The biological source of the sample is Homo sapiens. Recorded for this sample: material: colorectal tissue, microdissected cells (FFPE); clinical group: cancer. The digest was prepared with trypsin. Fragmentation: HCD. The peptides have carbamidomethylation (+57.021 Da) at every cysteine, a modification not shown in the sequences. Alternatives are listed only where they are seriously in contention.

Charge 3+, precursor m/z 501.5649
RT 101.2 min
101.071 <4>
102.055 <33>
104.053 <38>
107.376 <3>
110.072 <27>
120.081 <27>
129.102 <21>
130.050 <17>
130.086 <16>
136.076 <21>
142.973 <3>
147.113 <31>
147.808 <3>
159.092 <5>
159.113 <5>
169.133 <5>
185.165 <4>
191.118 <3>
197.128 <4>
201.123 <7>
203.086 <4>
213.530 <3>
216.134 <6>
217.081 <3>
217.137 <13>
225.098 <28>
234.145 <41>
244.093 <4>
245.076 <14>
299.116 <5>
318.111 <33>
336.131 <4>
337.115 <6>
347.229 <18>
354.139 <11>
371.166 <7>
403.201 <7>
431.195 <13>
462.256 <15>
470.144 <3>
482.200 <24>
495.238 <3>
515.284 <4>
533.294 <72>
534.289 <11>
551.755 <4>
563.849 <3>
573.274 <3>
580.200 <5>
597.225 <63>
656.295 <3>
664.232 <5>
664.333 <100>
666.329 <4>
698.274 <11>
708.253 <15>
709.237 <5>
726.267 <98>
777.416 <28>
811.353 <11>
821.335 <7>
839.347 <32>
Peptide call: HSEQDELMADISK
Confidence: 70%
Close rivals: HSEQN(deam)ELMADISK 20%
More than one sequence is compatible with the scan.
Peak assignments under the best match:
m/z 147.113: y1
m/z 234.145: y2
m/z 347.229: y3
m/z 462.256: y4
m/z 533.294: y5
m/z 664.333: y6
m/z 777.416: y7
m/z 225.098: b2
m/z 354.139: b3
m/z 482.200: b4
m/z 597.225: b5
m/z 299.116: b5++
m/z 726.267: b6
m/z 839.347: b7
m/z 129.102: y1-H2O
m/z 130.086: y1-NH3
m/z 216.134: y2-H2O
m/z 515.284: y5-H2O
m/z 336.131: b3-H2O
m/z 580.200: b5-NH3
m/z 708.253: b6-H2O
m/z 709.237: b6-NH3
m/z 821.335: b7-H2O
m/z 698.274: a6
m/z 811.353: a7
m/z 201.123: int(IS)
m/z 203.086: int(MA)
m/z 217.081: int(SE)
m/z 244.093: int(QD)
m/z 245.076: int(DE)
m/z 318.111: int(MAD)
m/z 431.195: int(LMAD)
m/z 101.071: immonium Q
m/z 102.055: immonium E
m/z 104.053: immonium M
m/z 110.072: immonium H